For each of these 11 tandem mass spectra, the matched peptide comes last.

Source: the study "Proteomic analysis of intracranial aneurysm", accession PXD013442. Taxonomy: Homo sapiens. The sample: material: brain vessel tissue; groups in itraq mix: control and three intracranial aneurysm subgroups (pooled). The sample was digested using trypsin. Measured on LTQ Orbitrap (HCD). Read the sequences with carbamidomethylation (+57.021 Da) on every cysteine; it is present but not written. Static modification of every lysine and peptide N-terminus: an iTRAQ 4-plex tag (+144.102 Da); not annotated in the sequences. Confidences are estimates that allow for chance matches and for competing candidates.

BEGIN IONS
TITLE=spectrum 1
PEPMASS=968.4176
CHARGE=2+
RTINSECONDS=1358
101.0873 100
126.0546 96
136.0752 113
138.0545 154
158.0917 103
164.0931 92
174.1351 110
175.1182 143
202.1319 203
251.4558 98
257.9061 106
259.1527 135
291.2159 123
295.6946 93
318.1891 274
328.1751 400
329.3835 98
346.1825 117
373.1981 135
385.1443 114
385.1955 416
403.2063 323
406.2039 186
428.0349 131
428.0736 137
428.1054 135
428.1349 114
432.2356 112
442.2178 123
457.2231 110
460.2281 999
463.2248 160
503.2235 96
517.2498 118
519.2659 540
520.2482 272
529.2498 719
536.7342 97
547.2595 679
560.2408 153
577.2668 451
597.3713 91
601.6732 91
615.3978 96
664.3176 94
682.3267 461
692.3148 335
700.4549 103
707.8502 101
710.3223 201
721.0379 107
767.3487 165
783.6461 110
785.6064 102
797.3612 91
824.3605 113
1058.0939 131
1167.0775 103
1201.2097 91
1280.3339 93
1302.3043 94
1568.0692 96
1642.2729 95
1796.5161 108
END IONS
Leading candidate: GGSGGSYGGGGSGGGYGGGSGSR (confidence 99%)
Formula: C73[13C]3H114N27[15N]O32 | Bond coverage: 15 of 22 | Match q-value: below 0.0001 | Organism: Homo sapiens | Neutral mass: 1934.821 Da
Peak assignments: 136.0752 Y immonium | 158.0917 y1-NH3 | 174.1351 a1 | 175.1182 y1 | 202.1319 b1 | 259.1527 b2 | 318.1891 a3 | 328.1751 b3-H2O | 346.1825 b3 | 385.1955 b4-H2O | 403.2063 b4 | 406.2039 y4 | 432.2356 a5 | 442.2178 b5-H2O | 460.2281 b5 | 463.2248 y5 | 503.2235 y6-NH3 | 519.2659 a6 | 520.2482 y6 | 529.2498 b6-H2O | 547.2595 b6 | 560.2408 y7-NH3 | 577.2668 y7 | 682.3267 a7 | 692.3148 b7-H2O | 710.3223 b7 | 767.3487 b8 | 797.3612 y9 | 824.3605 b9

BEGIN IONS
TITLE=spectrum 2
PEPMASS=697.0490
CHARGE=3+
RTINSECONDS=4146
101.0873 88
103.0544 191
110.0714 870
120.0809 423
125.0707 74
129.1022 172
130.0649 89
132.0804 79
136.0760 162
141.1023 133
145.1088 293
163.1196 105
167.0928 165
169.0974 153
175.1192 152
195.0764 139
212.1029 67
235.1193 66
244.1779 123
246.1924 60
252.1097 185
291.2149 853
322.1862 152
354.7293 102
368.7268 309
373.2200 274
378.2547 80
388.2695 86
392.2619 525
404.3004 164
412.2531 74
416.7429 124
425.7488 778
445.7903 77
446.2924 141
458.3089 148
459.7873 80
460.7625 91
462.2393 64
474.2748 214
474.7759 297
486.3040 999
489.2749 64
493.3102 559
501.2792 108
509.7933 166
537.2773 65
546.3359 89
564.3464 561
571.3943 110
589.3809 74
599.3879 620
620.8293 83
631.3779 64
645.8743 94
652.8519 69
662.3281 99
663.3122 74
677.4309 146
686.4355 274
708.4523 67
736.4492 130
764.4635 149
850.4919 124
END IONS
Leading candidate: VELLHNPAFCSLATTK (confidence 99%)
Formula: C88[13C]6H153N23[15N]2O26S | Bond coverage: 14 of 15 | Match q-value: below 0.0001 | Organism: Homo sapiens | Neutral mass: 2088.125 Da
Peak assignments: 110.0714 H immonium | 120.0809 F immonium | 141.1023 internal-PA-CO | 145.1088 tag ion | 169.0974 internal-PA | 212.1029 internal-NP | 244.1779 b1 | 252.1097 internal-HN | 291.2149 y1 | 368.7268 b5++ | 373.2200 b2 | 392.2619 y2 | 416.7429 b6-H2O++ | 425.7488 b6++ | 458.3089 a3 | 474.2748 b7++ | 486.3040 b3 | 493.3102 y3 | 501.2792 b8-NH3++ | 509.7933 b8++ | 546.3359 y4-H2O | 564.3464 y4 | 571.3943 a4 | 599.3879 b4 | 677.4309 y5 | 708.4523 a5 | 736.4492 b5 | 764.4635 y6 | 850.4919 b6

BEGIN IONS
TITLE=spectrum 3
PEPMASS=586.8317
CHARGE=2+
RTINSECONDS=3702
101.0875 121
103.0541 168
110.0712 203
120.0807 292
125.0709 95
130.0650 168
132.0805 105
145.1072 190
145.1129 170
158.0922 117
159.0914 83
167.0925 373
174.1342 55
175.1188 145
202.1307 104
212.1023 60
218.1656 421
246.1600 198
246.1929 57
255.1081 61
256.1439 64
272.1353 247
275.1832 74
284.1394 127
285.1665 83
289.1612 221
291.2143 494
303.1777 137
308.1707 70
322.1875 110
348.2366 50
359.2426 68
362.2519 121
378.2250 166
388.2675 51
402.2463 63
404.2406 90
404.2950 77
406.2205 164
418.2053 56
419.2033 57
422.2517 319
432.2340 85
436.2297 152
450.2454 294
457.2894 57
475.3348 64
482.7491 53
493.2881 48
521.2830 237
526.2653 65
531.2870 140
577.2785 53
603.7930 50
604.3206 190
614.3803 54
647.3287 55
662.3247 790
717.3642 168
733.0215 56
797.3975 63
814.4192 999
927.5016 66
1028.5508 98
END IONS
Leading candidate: TIPWLENR (confidence 99%)
Formula: C51[13C]3H85N14[15N]O14 | Bond coverage: 7 of 7 | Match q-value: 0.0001 | Neutral mass: 1171.649 Da
Peak assignments: 158.0922 y1-NH3 | 159.0914 W immonium | 175.1188 y1 | 246.1600 b1 | 272.1353 y2-NH3 | 289.1612 y2 | 359.2426 b2 | 418.2053 y3 | 526.2653 internal-PWLE | 531.2870 y4 | 717.3642 y5 | 797.3975 y6-NH3 | 814.4192 y6 | 927.5016 y7

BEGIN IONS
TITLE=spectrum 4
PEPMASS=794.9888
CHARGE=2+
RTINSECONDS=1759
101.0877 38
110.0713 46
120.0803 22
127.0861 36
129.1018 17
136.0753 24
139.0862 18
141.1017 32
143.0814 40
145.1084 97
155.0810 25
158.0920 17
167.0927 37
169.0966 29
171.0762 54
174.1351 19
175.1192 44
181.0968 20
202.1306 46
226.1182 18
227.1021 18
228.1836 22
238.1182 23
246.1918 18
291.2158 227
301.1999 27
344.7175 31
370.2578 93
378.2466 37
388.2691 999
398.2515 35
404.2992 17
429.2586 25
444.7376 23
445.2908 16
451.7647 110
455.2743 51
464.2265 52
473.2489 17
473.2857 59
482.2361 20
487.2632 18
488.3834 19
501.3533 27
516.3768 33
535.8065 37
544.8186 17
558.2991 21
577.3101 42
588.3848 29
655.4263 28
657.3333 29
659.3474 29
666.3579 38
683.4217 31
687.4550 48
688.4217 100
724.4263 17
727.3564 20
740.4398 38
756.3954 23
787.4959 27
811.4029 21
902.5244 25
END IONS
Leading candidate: VKGDVDVSLPK (confidence 99%)
Formula: C63[13C]9H125N16[15N]3O20 | Bond coverage: 8 of 10 | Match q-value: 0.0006 | Organism: Homo sapiens | Neutral mass: 1587.963 Da
Peak assignments: 145.1084 tag ion | 291.2158 y1 | 370.2578 y2-H2O | 388.2691 y2 | 451.7647 b6++ | 488.3834 a2 | 501.3533 y3 | 516.3768 b2 | 535.8065 b8-H2O++ | 544.8186 b8++ | 588.3848 y4 | 687.4550 y5 | 688.4217 b4 | 787.4959 b5 | 902.5244 b6

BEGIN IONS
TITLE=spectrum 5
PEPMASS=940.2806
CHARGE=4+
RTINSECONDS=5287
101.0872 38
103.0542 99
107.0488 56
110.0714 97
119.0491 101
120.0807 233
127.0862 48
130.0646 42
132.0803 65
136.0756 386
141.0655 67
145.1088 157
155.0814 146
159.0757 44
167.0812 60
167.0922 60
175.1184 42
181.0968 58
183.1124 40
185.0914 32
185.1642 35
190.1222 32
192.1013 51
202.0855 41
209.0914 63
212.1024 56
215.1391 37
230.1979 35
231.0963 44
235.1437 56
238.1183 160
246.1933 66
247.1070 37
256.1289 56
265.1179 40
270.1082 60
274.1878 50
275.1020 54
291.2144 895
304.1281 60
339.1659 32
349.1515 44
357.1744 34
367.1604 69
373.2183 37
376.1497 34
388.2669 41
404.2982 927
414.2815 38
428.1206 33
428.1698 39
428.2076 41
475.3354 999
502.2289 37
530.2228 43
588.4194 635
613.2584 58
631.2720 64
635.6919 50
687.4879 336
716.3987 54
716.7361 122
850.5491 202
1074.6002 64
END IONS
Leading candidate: EVVPRPRPGVTEATITGLEPGTEYTIYVIALK (confidence 90%)
Formula: C166[13C]6H281N41[15N]2O50 | Bond coverage: 9 of 31 | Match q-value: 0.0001 | Organism: Homo sapiens | Neutral mass: 3757.093 Da
Peak assignments: 127.0862 internal-PG-CO | 136.0756 Y immonium | 141.0655 internal-TG-H2O | 145.1088 tag ion | 155.0814 internal-PG | 159.0757 internal-TG | 215.1391 internal-TI | 231.0963 internal-TE | 238.1183 internal-PGT-H2O | 247.1070 internal-YT-H2O | 256.1289 internal-PGT | 265.1179 internal-YT | 274.1878 y1-NH3 | 291.2144 y1 | 373.2183 b2 | 404.2982 y2 | 475.3354 y3 | 588.4194 y4 | 635.6919 b17+++ | 687.4879 y5 | 716.3987 b19+++ | 716.7361 b19+++ 13C | 850.5491 y6

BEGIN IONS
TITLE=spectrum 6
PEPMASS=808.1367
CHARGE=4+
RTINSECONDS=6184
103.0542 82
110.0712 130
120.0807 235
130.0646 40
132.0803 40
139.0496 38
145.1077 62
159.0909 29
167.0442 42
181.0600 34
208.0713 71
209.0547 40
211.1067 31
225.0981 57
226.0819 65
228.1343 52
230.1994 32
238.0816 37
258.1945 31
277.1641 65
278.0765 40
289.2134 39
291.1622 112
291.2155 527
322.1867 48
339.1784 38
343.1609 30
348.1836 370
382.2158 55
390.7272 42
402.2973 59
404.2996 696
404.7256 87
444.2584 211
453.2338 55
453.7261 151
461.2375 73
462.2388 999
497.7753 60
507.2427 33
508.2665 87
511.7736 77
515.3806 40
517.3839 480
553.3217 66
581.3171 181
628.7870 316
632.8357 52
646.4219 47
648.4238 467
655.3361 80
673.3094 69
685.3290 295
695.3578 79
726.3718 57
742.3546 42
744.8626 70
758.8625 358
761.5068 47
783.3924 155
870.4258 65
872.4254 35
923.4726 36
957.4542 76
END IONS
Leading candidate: FSTFDRDQDLFVQNCAALSSGAFWFR (confidence 99%)
Formula: C144[13C]3H209N38[15N]O42S | Bond coverage: 13 of 25 | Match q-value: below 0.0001 | Organism: Homo sapiens | Neutral mass: 3228.518 Da
Peak assignments: 120.0807 F immonium | 145.1077 tag ion | 159.0909 W immonium | 322.1867 y2 | 507.2427 b7++ | 508.2665 y3 | 628.7870 b9++ | 655.3361 y4 | 685.3290 b10++ | 726.3718 y5 | 742.3546 b5 | 758.8625 b11++ | 783.3924 y6 | 870.4258 y7 | 872.4254 b13++ | 957.4542 y8

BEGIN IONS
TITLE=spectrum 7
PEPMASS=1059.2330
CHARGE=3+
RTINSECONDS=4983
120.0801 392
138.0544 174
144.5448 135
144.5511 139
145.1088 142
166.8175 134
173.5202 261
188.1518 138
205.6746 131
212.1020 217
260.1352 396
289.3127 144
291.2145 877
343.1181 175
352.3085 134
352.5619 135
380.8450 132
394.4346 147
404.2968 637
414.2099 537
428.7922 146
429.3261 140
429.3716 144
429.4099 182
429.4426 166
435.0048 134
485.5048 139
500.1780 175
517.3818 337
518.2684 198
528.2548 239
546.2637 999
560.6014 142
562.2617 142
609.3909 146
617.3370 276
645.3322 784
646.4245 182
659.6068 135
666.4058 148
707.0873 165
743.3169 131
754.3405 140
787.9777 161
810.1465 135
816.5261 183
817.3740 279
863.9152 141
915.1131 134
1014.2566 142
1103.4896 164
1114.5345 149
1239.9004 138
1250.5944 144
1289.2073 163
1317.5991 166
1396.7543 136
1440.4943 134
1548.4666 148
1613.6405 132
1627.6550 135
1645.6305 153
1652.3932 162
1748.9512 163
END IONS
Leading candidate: DATNVGDEGGFAPNILENKEGLELLK (confidence 90%)
Formula: C131[13C]9H227N34[15N]3O46 | Bond coverage: 11 of 25 | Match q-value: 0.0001 | Organism: Homo sapiens | Neutral mass: 3174.677 Da
Peak assignments: 120.0801 F immonium | 145.1088 tag ion | 212.1020 internal-PN | 260.1352 b1 | 291.2145 y1 | 404.2968 y2 | 414.2099 b3-H2O | 517.3818 y3 | 518.2684 a4 | 528.2548 b4-H2O | 546.2637 b4 | 609.3909 y8++ | 617.3370 a5 | 645.3322 b5 | 646.4245 y4 | 666.4058 y9++ | 816.5261 y6 | 817.3740 b7

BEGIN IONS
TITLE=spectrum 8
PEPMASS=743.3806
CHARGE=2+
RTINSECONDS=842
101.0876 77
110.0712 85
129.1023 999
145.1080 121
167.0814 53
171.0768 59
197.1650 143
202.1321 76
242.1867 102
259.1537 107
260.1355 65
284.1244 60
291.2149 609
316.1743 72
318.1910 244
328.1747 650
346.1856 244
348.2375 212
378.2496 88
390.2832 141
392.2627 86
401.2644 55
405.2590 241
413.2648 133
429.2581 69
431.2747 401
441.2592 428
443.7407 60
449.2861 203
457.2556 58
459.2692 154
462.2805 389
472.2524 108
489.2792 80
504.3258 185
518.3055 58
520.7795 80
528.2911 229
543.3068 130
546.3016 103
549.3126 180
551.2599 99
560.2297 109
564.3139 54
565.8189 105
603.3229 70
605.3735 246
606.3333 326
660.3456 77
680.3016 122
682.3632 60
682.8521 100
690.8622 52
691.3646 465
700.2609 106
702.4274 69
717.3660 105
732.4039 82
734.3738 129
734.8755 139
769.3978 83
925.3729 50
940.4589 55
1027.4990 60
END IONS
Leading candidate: GGSISGGGYGSGGGK (confidence 99%)
Formula: C56[13C]6H100N18[15N]2O22 | Bond coverage: 14 of 14 | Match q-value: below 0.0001 | Organism: Homo sapiens | Neutral mass: 1484.747 Da
Peak assignments: 145.1080 tag ion | 202.1321 b1 | 259.1537 b2 | 291.2149 y1 | 318.1910 a3 | 328.1747 b3-H2O | 346.1856 b3 | 348.2375 y2 | 405.2590 y3 | 431.2747 a4 | 441.2592 b4-H2O | 459.2692 b4 | 462.2805 y4 | 518.3055 a5 | 528.2911 b5-H2O | 546.3016 b5 | 549.3126 y5 | 603.3229 b6 | 606.3333 y6 | 660.3456 b7 | 717.3660 b8 | 734.3738 parent-H2O++ | 734.8755 parent-NH3++ | 769.3978 y7 | 940.4589 y10 | 1027.4990 y11

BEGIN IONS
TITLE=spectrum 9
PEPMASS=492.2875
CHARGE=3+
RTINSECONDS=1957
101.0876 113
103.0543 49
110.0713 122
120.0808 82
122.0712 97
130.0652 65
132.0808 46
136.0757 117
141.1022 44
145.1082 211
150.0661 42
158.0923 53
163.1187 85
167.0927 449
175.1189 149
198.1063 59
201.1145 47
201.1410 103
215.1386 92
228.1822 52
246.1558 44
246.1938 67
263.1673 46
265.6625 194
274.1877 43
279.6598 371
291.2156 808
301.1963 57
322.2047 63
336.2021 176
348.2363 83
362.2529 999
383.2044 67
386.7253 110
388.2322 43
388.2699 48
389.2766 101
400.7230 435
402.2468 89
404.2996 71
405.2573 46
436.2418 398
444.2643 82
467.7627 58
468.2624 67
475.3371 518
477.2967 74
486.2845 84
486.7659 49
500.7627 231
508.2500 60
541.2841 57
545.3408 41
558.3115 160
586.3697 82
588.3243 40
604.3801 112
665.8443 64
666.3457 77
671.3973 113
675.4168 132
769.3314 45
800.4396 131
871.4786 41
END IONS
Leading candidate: RQELEAELAK (confidence 99%)
Formula: C58[13C]6H111N17[15N]2O20 | Bond coverage: 8 of 9 | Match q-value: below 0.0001 | Organism: Homo sapiens | Neutral mass: 1473.841 Da
Peak assignments: 145.1082 tag ion | 215.1386 b2++ | 274.1877 y1-NH3 | 279.6598 b3++ | 291.2156 y1 | 336.2021 b4++ | 362.2529 y2 | 400.7230 b5++ | 436.2418 b6++ | 475.3371 y3 | 486.2845 parent-H2O+++ | 500.7627 b7++ | 541.2841 b3-NH3 | 558.3115 b3 | 586.3697 y4-H2O | 604.3801 y4 | 671.3973 b4 | 675.4168 y5 | 800.4396 b5 | 871.4786 b6

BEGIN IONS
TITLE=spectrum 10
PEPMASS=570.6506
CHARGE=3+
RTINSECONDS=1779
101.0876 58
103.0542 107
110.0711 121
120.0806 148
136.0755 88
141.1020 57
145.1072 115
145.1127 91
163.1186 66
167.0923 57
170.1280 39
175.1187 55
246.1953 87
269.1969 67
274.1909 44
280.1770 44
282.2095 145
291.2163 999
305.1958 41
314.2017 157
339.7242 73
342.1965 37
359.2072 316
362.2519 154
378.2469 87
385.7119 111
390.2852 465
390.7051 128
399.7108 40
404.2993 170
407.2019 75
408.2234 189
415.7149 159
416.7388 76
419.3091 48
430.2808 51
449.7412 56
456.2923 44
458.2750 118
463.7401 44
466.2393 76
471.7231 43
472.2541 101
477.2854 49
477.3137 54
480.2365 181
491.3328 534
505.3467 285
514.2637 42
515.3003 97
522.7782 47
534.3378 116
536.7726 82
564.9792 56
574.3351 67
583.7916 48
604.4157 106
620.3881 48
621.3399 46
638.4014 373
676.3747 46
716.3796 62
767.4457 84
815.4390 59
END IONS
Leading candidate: RTNAENEFVTIK (confidence 99%)
Formula: C69[13C]6H124N20[15N]2O23 | Bond coverage: 7 of 11 | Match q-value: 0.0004 | Organism: Homo sapiens | Neutral mass: 1708.930 Da
Peak assignments: 120.0806 F immonium | 274.1909 y1-NH3 | 291.2163 y1 | 404.2993 y2 | 407.2019 b6-NH3++ | 415.7149 b6++ | 471.7231 b7-NH3++ | 480.2365 b7++ | 505.3467 y3 | 564.9792 parent-NH3+++ | 604.4157 y4 | 716.3796 b5

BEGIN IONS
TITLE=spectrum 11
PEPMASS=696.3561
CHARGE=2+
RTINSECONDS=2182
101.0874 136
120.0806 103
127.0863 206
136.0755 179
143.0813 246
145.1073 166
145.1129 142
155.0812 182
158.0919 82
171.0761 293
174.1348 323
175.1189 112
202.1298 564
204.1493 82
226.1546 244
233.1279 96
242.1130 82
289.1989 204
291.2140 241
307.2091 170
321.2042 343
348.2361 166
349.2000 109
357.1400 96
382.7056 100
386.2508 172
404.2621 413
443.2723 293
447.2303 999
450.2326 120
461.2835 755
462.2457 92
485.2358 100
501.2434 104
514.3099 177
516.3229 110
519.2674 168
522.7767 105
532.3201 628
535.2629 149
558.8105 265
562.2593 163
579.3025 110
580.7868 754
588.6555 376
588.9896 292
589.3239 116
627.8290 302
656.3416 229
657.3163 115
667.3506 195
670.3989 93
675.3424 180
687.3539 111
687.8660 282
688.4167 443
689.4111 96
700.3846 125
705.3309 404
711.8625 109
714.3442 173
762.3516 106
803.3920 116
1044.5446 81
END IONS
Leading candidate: SPPYQLDSQGR (confidence 99%)
Formula: C57[13C]3H94N17[15N]O20 | Bond coverage: 6 of 10 | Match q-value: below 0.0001 | Organism: Homo sapiens | Neutral mass: 1390.698 Da
Peak assignments: 136.0755 Y immonium | 158.0919 y1-NH3 | 175.1189 y1 | 204.1493 a1 | 447.2303 y4 | 562.2593 y5 | 580.7868 y10++ | 675.3424 y6 | 687.3539 parent-H2O++ | 803.3920 y7